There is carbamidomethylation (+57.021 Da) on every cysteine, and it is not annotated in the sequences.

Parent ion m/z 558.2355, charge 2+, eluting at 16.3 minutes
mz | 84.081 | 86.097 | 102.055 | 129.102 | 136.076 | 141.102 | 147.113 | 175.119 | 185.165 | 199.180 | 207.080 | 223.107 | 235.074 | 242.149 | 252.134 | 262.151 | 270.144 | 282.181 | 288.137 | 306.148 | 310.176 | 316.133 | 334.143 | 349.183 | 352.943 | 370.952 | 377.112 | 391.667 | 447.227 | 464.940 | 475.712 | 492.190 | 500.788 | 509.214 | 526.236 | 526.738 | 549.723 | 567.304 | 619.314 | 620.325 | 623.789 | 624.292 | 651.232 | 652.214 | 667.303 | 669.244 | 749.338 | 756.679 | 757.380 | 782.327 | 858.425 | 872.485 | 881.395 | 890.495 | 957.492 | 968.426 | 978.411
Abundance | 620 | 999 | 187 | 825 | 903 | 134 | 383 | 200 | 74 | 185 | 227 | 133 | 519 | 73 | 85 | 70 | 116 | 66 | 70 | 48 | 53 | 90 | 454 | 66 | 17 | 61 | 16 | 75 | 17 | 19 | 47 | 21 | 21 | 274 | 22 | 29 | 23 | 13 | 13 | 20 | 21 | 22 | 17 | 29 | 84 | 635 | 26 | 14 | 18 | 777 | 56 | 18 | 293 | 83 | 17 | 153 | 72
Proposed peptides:
  M(+15.99)SVLCCSSR (confidence 99%)
Modified residues: oxidation on M1
Theoretical neutral mass: 1114.4569 Da
Mass error: -0.4 ppm
Bonds covered: 8 of 8
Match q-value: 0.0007
From protein: Mucin 5B, oligomeric mucus/gel-forming (A0A8C2PP52)
Protein's organism: Capra hircus
Identified fragments:
86.10	L/I immonium
175.12	y1
207.08	a2
235.07	b2
262.15	y2
270.14	b3-CH4SO
306.15	a3
316.13	b3-H2O
334.14	b3
349.18	y3
391.67	y6^2+
447.23	b4
475.71	y8-H2O^2+
492.19	y4-NH3
509.21	y4
526.24	prec-CH4SO^2+
549.72	prec-NH3^2+
651.23	y5-H2O
652.21	y5-NH3
669.24	y5
782.33	y6
881.40	y7
968.43	y8
Another precursor seems to contribute: SSYSCEVTHEGSTVK (3+, m/z 557.58): y1 147.11, y6 620.33, y7 757.38, y8 858.43, y9 957.49

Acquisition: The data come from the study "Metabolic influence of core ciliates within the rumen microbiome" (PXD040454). The sample derives from Capra hircus. Rumen fluid bead-beaten in SDS/DTT lysis buffer, short SDS-PAGE clean-up, in-gel trypsin digestion, C18 ZipTip; nano-LC-MS/MS on Q Exactive HF, label-free quantification (FragPipe/MSFragger, IonQuant). Conditions of this sample: material: rumen fluid. The enzyme used for digestion was trypsin. The mass spectrometer used for acquisition was Q Exactive HF.